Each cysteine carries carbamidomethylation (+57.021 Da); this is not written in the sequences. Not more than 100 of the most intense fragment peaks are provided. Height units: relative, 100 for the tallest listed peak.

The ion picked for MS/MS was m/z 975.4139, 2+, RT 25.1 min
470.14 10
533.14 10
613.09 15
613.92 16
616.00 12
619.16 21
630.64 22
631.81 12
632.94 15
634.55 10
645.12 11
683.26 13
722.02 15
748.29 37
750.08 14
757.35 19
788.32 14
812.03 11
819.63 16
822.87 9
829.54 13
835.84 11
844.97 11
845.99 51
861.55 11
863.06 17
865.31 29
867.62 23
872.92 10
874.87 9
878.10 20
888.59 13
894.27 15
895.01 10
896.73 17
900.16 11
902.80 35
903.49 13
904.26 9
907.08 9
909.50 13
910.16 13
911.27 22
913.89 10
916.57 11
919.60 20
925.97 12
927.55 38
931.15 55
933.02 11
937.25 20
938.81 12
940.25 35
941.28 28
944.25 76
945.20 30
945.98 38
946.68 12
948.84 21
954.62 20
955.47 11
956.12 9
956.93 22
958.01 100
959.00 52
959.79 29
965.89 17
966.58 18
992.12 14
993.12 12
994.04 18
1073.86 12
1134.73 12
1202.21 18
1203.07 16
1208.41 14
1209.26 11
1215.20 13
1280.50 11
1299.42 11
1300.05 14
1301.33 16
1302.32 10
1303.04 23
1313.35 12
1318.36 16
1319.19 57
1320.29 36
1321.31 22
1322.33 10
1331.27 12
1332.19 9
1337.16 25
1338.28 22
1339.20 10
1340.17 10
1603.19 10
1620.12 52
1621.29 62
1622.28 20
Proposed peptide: SGGKPADESEEDESRDEL
P(correct): 99%
PTMs: none
Elemental formula: C76H120N22O38
Monoisotopic mass: 1948.8134 Da
Error: -0.1 ppm
Backbone bonds with an ion: 6 of 17
Observed mass: 1948.813 Da
Labelled peaks:
y5 619.16
y6 +E 748.29
y7 +D 863.06
y8 +E 992.12
y10 +SE 1208.41
y11 +E 1337.16
b7 613.09
b10 +ESE 958.01
b12 +ED 1202.21
b13 +E 1331.27
b9-NH3 812.03
b10-H2O 940.25
b10 13C 959.00
b12 13C 1203.07
y10 13C 1209.26
b13 13C 1332.19
y11 13C 1338.28

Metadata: The digesting enzyme was trypsin. Spectra were acquired by CID fragmentation. Fragments were measured at unit resolution, so match them within 0.5 m/z.